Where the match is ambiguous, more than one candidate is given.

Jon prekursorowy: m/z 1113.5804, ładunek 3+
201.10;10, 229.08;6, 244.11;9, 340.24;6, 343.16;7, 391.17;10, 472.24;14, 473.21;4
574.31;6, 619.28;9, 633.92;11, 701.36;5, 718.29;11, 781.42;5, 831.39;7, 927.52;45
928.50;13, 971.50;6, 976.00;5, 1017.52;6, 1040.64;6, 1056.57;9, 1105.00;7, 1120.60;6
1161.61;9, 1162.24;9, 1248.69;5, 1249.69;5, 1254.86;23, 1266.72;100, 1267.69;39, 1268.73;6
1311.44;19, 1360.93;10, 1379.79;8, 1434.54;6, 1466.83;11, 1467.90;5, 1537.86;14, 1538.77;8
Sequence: DLNEFVLWLEEADNIASIPLEPGKEQQLK
Confidence in the match: 99%
Mods: none; Elemental formula: C151H236N36O49; Calculated mass: 3337.7082 Da; Precursor error: +3.3 ppm; Bonds covered: 16 of 28; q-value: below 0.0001; Source protein: Dystrophin (DMD, P11532); Location: 2219-2247; Organism: Homo sapiens
Fragment annotation:
201.10: a(2)+
229.08: b(2)+
343.16: b(3)+
472.24: b(4)+
473.21: b(4)+ M+1
619.28: b(5)+
633.92: y(11)++
701.36: b(6)-NH3+
718.29: b(6)+
831.39: b(7)+
927.52: y(8)+
928.50: y(8)+ M+1
971.50: b(17)-H2O++
976.00: y(18)++
1017.52: b(8)+
1040.64: y(19)++
1056.57: y(9)+
1105.00: y(20)++
1161.61: y(21)++
1248.69: y(11)-H2O+
1249.69: y(11)-NH3+
1254.86: y(22)++
1266.72: y(11)+
1267.69: y(11)+ M+1
1311.44: y(23)++
1360.93: y(24)++
1379.79: y(12)+
1434.54: y(25)++
1466.83: y(13)+
1467.90: y(13)+ M+1
1537.86: y(14)+
1538.77: y(14)+ M+1

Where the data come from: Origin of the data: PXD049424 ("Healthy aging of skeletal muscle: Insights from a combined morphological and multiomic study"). Sample from Homo sapiens. Sample conditions: material: skeletal muscle biopsy; clinical group: healthy (no neuromuscular disorder); extract: whole tissue protein lysate, tryptic digest. Protein digestion was performed with trypsin. Fragmentation was carried out by HCD, with Orbitrap Fusion Lumos as the instrument. Fragment m/z values are accurate only to about 0.5.